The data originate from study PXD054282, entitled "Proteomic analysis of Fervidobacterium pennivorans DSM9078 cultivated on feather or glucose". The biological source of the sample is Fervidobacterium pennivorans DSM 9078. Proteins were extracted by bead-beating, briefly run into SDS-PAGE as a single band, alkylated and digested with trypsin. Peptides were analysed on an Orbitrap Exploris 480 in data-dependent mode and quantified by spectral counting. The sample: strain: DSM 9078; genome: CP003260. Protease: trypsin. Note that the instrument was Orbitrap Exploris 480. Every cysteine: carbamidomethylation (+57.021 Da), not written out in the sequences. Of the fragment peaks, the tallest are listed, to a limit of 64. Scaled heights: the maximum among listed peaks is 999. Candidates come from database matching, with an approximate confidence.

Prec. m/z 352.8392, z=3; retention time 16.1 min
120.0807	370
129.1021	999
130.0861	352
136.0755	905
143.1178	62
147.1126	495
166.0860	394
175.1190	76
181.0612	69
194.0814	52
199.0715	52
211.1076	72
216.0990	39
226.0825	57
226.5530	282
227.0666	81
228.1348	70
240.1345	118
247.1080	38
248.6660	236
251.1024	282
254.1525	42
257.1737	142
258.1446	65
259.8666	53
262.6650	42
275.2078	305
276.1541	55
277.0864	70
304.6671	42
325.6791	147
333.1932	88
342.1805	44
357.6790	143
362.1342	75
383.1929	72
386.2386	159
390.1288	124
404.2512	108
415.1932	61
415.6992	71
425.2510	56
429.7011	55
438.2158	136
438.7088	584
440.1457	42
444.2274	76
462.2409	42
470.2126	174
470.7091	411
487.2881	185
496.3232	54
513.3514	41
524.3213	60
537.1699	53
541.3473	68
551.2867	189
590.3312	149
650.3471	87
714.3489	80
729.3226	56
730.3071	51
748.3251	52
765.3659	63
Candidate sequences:
1. VQDYM[Oxidation]EKK, probability 99%
Modifications: oxidation on M5 | Elemental formula: C45H73N11O16S | Calculated monoisotopic mass: 1055.4957 Da | Backbone bonds with an ion: 6 of 7 | Measured neutral mass: 1055.496 Da | Residues whose order the peaks leave open: V1-Q2
Peak identities:
147.11	y1
275.21	y2
404.25	y3
551.29	y4
714.35	y5
357.68	y5^2
415.19	y6^2
228.13	b2
129.10	y1-H2O
130.09	y1-NH3
386.24	y3-H2O
487.29	y4-CH4SO
325.68	y5-CH4SO^2
383.19	y6-CH4SO^2
470.21	y7-H2O^2
470.71	y7-NH3^2
211.11	b2-NH3
136.08	imm Y